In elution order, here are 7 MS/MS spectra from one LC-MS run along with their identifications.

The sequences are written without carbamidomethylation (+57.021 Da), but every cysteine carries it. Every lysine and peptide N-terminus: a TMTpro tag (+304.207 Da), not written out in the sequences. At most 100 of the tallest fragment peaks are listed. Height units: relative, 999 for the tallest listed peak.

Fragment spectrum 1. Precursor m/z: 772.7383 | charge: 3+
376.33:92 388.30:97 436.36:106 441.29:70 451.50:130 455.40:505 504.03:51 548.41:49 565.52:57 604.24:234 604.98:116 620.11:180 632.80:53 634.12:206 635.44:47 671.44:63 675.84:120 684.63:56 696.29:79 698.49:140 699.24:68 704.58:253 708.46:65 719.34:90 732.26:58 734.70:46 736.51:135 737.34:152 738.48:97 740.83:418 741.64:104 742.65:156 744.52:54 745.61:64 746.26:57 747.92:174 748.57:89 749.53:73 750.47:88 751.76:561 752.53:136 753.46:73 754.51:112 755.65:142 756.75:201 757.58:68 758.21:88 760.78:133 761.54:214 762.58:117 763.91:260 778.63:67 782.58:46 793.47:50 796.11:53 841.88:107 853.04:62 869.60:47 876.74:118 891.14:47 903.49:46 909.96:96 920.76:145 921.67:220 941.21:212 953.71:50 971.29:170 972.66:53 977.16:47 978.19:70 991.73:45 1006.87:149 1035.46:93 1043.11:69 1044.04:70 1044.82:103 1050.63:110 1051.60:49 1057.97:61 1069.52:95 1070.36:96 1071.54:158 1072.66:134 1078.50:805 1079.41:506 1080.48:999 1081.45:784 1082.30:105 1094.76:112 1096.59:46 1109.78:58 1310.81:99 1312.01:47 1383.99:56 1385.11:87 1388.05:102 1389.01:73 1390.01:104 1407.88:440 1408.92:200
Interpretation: ATKPPYECPVETCR 0.99
Taxon: Homo sapiens; Measured neutral mass: 2315.193 Da
Fragment assignments: [(376.33, "b1"), (436.36, "y3"), (455.40, "b3 2+"), (504.03, "b4 2+"), (548.41, "y4-NH3"), (565.52, "y4"), (634.12, "b6 2+"), (698.49, "b7 2+"), (704.58, "y11 2+"), (744.52, "y6-NH3"), (761.54, "y6"), (762.58, "y6 13C"), (778.63, "b8 2+"), (876.74, "b10 2+"), (909.96, "b3"), (920.76, "y12 2+"), (921.67, "y7"), (941.21, "b11 2+"), (971.29, "y13 2+"), (991.73, "b12 2+"), (1006.87, "b4"), (1050.63, "y8"), (1051.60, "y8 13C"), (1310.81, "y10"), (1407.88, "y11"), (1408.92, "y11 13C")]

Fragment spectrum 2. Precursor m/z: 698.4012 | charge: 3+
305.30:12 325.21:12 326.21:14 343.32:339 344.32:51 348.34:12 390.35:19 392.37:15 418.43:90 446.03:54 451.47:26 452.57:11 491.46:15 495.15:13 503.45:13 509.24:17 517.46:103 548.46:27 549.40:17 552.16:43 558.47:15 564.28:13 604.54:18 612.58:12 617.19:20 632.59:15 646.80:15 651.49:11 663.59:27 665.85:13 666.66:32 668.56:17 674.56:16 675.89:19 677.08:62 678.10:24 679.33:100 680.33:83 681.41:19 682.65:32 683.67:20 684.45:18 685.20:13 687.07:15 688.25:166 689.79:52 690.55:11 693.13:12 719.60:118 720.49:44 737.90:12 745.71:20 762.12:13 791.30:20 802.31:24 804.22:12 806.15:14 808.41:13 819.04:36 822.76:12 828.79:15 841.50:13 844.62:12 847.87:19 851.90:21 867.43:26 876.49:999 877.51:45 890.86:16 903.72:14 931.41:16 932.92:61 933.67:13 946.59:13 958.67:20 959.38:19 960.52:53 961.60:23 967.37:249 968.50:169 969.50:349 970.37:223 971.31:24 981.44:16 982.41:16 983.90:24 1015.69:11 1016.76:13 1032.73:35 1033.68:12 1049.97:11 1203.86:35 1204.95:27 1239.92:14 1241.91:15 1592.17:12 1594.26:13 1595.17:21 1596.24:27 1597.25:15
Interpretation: SVLDQLQDKDPAR 0.99
Taxon: Homo sapiens; Measured neutral mass: 2092.182 Da
Fragment assignments: [(343.32, "y3"), (446.03, "y5 2+"), (679.33, "y9-H2O 2+ or y9-NH3 2+"), (688.25, "y9 2+"), (719.60, "b4"), (720.49, "b4 13C"), (802.31, "y11 2+"), (851.90, "y12 2+"), (876.49, "b10 2+"), (1203.86, "b8"), (1204.95, "b8 13C")]

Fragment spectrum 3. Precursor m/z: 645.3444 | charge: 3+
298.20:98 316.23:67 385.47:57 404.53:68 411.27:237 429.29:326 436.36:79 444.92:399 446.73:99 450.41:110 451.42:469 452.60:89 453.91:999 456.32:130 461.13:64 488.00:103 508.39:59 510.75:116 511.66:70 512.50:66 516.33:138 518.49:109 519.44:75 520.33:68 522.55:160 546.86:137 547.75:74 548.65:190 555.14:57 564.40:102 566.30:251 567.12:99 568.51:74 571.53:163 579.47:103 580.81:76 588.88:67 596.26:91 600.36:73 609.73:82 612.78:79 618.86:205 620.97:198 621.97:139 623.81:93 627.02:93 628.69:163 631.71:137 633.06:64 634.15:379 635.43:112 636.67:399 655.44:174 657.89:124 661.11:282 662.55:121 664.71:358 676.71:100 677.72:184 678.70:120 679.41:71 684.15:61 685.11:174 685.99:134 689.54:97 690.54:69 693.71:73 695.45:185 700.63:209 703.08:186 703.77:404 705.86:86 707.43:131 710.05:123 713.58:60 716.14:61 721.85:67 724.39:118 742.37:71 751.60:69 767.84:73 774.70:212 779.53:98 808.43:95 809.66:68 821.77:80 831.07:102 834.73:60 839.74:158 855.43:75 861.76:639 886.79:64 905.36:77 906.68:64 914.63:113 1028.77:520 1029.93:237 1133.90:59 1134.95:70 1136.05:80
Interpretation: ALFDYNPNEDK 0.99
Taxon: Homo sapiens; Measured neutral mass: 1933.011 Da
Fragment assignments: [(451.42, "y1"), (452.60, "y1 13C"), (453.91, "y5 2+"), (510.75, "y6 2+"), (566.30, "y2"), (567.12, "y2 13C"), (636.67, "b3"), (685.11, "b9 2+"), (695.45, "y3"), (751.60, "b4"), (906.68, "y5"), (914.63, "b5"), (1028.77, "b6"), (1029.93, "b6 13C")]

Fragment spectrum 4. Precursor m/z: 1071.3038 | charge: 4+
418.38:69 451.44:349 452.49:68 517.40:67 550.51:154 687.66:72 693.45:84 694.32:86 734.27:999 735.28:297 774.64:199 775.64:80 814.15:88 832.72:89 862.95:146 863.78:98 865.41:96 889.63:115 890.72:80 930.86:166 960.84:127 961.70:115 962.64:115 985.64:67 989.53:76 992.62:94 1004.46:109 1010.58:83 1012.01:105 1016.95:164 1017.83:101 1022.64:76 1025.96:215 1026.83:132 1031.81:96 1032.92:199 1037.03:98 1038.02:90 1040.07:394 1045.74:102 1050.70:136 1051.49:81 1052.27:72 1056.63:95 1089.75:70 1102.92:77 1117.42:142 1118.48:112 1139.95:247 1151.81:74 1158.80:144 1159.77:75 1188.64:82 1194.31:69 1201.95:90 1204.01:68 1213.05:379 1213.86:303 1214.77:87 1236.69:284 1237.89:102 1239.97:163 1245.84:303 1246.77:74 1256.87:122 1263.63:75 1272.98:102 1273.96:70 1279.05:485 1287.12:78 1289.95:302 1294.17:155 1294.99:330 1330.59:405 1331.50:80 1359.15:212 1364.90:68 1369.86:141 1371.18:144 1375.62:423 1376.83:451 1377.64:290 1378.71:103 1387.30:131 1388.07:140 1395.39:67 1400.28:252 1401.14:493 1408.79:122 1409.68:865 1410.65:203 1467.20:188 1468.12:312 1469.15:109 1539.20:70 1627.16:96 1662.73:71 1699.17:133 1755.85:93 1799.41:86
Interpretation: LVGEEEAGFGECDKFFYAGTPPAGLAADSHVK 0.99
Taxon: Homo sapiens; Measured neutral mass: 4281.186 Da
Fragment assignments: [(418.38, "b1"), (451.44, "y1"), (452.49, "y1 13C"), (517.40, "b2"), (550.51, "y2"), (687.66, "y3"), (734.27, "y12 2+"), (774.64, "y4"), (775.64, "y4 13C"), (832.72, "b5"), (889.63, "y5"), (890.72, "y5 13C"), (960.84, "y6"), (1031.81, "y7"), (1089.75, "b8"), (1194.31, "y28 3+"), (1201.95, "y9"), (1213.05, "b16 2+"), (1236.69, "b9"), (1237.89, "b9 13C"), (1272.98, "y10"), (1273.96, "y10 13C"), (1294.17, "b17 2+"), (1369.86, "y11"), (1408.79, "b20 2+")]

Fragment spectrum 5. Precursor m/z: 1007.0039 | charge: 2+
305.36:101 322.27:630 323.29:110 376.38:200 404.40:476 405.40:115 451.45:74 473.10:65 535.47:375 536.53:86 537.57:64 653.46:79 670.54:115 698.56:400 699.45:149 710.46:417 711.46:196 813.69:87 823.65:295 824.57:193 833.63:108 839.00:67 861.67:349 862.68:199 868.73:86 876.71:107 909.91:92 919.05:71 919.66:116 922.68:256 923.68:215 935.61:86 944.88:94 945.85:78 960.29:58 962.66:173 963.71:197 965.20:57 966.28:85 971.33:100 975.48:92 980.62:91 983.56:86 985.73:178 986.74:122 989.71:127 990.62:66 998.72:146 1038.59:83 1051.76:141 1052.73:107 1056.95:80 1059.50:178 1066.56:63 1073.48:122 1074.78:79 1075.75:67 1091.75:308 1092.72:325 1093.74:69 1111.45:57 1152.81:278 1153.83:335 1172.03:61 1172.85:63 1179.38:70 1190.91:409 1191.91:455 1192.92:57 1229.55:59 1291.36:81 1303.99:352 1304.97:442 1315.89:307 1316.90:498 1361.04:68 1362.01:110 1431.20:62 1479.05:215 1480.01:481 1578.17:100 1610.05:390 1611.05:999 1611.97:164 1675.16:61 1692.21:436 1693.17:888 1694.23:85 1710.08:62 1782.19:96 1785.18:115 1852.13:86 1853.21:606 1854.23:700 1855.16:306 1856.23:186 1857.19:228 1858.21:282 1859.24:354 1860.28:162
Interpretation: VMYYTEVIGSEDFR 0.99
Taxon: Homo sapiens; Measured neutral mass: 2011.993 Da
Fragment assignments: [(305.36, "y2-NH3"), (322.27, "y2"), (376.38, "a1"), (404.40, "b1"), (405.40, "b1 13C"), (535.47, "b2"), (536.53, "b2 13C"), (653.46, "y5"), (670.54, "a3"), (698.56, "b3"), (699.45, "b3 13C"), (710.46, "y6"), (711.46, "y6 13C"), (823.65, "y7"), (824.57, "y7 13C"), (833.63, "a4"), (861.67, "b4"), (862.68, "b4 13C"), (922.68, "y8"), (944.88, "b5-H2O"), (962.66, "b5"), (1051.76, "y9"), (1052.73, "y9 13C"), (1074.78, "b6-NH3"), (1075.75, "b6-NH3 13C"), (1091.75, "b6"), (1152.81, "y10"), (1172.85, "b7-H2O"), (1190.91, "b7"), (1303.99, "b8"), (1315.89, "y11"), (1361.04, "b9"), (1479.05, "y12"), (1610.05, "y13"), (1692.21, "b12")]

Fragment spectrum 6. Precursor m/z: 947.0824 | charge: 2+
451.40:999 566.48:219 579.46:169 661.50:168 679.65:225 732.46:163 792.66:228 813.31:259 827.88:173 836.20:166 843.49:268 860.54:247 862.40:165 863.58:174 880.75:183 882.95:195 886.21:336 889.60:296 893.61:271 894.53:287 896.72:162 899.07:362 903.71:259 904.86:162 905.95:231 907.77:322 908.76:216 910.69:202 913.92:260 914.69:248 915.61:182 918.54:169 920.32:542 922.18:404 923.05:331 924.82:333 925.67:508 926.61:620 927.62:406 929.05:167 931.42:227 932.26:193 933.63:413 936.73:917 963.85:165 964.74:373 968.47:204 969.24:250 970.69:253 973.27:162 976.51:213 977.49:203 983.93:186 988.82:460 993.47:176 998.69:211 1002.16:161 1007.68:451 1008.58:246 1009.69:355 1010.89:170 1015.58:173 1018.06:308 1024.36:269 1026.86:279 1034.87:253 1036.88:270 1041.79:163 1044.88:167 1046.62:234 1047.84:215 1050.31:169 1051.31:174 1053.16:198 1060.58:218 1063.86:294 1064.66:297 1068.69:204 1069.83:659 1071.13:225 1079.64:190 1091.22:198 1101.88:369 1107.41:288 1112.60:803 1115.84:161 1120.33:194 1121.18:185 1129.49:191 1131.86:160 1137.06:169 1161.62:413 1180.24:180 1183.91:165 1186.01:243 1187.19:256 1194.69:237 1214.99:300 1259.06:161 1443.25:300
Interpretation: NIEVVELLLDK 0.90
Taxon: Homo sapiens; Measured neutral mass: 1892.150 Da
Fragment assignments: [(451.40, "y1"), (566.48, "y2"), (661.50, "b3"), (679.65, "y3"), (792.66, "y4"), (905.95, "y5"), (988.82, "b6"), (1034.87, "y6"), (1101.88, "b7"), (1214.99, "b8")]

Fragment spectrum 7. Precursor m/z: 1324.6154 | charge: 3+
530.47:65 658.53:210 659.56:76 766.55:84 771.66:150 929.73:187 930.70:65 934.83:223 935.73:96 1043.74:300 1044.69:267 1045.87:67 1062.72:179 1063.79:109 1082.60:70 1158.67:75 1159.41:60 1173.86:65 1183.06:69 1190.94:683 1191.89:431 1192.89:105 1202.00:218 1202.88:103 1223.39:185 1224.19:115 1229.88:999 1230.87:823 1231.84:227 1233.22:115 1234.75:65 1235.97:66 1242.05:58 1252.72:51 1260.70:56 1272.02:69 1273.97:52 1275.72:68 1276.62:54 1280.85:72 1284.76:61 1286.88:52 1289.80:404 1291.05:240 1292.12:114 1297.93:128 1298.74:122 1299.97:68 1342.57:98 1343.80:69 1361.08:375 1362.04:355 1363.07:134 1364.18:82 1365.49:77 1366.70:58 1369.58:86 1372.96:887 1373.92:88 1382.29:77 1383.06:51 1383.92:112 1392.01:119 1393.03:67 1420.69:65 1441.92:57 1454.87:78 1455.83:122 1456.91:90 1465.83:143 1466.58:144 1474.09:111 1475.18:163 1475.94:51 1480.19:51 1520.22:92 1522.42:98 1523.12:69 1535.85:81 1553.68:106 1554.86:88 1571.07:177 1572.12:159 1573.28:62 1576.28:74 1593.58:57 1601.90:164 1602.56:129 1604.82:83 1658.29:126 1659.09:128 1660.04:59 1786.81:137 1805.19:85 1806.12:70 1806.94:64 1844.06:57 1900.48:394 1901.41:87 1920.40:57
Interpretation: AQDFYNWPDESFDEM[Oxidation]DSTLAVQQYIQQNIR 0.99
Taxon: Homo sapiens; Measured neutral mass: 3970.824 Da
Fragment assignments: [(530.47, "y4"), (658.53, "y5"), (659.56, "y5 13C"), (766.55, "b4"), (771.66, "y6"), (929.73, "b5"), (930.70, "b5 13C"), (934.83, "y7"), (935.73, "y7 13C"), (1043.74, "b6"), (1062.72, "y8"), (1063.79, "y8 13C"), (1173.86, "y9-NH3"), (1190.94, "y9"), (1191.89, "y9 13C"), (1202.00, "y20 2+"), (1229.88, "b7"), (1230.87, "b7 13C"), (1272.02, "y10-H2O"), (1289.80, "y10"), (1297.93, "b19-H2O 2+"), (1342.57, "b20 2+"), (1361.08, "y11"), (1362.04, "y11 13C"), (1392.01, "b21 2+"), (1441.92, "b9"), (1455.83, "b22 2+"), (1474.09, "y12"), (1522.42, "y25 2+"), (1571.07, "b10"), (1572.12, "b10 13C"), (1805.19, "b12"), (1806.12, "b12 13C")]

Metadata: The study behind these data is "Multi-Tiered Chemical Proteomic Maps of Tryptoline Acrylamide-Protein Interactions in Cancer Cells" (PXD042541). Sample origin: Homo sapiens. Conditions of this sample: strain: Ramos; material: cells. Proteins were digested with trypsin. The peptide ions were fragmented by CID. Fragments were measured at unit resolution, so match them within 0.5 m/z.